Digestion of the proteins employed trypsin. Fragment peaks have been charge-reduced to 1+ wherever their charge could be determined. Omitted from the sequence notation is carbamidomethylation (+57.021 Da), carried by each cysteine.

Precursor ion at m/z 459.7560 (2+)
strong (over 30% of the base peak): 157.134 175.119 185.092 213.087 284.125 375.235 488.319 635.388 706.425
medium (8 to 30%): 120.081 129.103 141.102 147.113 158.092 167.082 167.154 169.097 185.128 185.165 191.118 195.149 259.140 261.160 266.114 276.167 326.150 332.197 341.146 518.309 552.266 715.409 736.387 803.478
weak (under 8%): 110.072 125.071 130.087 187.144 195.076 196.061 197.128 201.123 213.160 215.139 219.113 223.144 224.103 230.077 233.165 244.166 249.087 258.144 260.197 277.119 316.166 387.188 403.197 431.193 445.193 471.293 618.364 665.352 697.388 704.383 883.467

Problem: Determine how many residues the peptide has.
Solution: The peptide has 8 residues.

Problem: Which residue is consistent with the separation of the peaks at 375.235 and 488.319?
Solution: Here the gap is 113.084, a match for leucine or isoleucine (L/I) with its residue mass of 113.084.

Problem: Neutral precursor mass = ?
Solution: It is 917.497 Da, since (m/z − 1.00728) × 2 gives that value.

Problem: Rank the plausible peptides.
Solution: DPAFLVTR - 99%

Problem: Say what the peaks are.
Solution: immonium F at 120.081, int. PA-CO at 141.102, y1-NH3 at 158.092, int. PA at 169.097, y1 at 175.119, a2 at 185.092, int. LV-CO at 185.165, int. AF-CO at 191.118, b2-H2O at 195.076, int. VT at 201.123, b2 at 213.087, int. LV at 213.160, int. AF at 219.113, int. FL-CO at 233.165, y2-NH3 at 259.140, int. FL at 261.160, b3-H2O at 266.114, y2 at 276.167, b3 at 284.125, int. PAF at 316.166, int. AFL at 332.197, y3 at 375.235, a4 at 403.197, b4 at 431.193, y4-NH3 at 471.293, y4 at 488.319, y5-NH3 at 618.364, y5 at 635.388, y6 at 706.425, y7 at 803.478

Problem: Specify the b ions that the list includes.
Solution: b2, b3 and b4.